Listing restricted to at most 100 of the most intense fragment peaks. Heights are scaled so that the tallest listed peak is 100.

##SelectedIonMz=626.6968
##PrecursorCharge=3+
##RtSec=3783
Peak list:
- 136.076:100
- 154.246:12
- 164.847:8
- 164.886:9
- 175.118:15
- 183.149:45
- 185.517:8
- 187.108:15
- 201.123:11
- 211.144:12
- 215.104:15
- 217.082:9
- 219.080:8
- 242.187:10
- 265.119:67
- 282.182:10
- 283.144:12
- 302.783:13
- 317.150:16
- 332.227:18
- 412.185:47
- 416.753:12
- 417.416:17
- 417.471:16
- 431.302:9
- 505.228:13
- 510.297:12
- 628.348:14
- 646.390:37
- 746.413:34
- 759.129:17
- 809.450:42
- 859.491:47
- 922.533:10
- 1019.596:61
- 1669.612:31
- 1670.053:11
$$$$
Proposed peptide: IKLDEFLPIYSQVKK(cam) (confidence 0.50); else IKLDEFLPIYSQVK(cam)K (confidence 0.25); else other (confidence 0.25)
The site of the modification is ambiguous.
Fragment assignments (first sequence):
136.08 → Y immonium
1019.60 → y8
859.49 → b7
183.15 → int. LP-CO
809.45 → y6
646.39 → y5
746.41 → b6
332.23 → y2
187.11 → y1-NH3
505.23 → int. LDEF
211.14 → int. LP
510.30 → y8++
922.53 → y7
242.19 → b2
431.30 → y3

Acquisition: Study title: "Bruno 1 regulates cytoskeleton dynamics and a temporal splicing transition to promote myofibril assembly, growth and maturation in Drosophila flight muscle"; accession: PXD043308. Species sampled: Drosophila melanogaster. Sample conditions: material: flight muscle. The peptides result from digestion with trypsin. Instrument: Q Exactive HF, HCD.